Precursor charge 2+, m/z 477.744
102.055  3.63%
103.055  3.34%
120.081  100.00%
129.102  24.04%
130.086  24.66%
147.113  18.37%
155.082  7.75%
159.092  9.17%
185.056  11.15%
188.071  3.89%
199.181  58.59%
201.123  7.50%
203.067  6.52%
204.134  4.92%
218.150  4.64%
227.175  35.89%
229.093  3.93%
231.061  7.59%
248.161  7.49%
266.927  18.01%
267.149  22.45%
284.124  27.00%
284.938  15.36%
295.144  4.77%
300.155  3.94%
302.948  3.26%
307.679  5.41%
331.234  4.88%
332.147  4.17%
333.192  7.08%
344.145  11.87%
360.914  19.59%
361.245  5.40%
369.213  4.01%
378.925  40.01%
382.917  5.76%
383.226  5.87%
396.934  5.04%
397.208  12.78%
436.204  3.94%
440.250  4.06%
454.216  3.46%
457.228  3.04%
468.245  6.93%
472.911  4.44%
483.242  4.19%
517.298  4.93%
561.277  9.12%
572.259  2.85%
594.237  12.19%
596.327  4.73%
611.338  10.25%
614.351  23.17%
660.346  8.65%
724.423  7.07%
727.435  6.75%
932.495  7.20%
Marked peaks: 147.113 y1, 248.161 y2, 361.245 y3, 611.338 y5, 724.423 y6, 231.061 b2, 344.145 b3, 594.237 b5, 129.102 y1-H2O, 130.086 y1-NH3, 203.067 a2
Putative peptide: DN[+0.9840]LYSLTK
Certainty: secure
Lower-ranked matches: none
PTMs: deamidation on N2
Bonds covered: 5 of 7
Measured neutral mass: 953.473 Da
Residues the ladder does not order: D1-N2, Y4-S5

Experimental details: Digest: trypsin.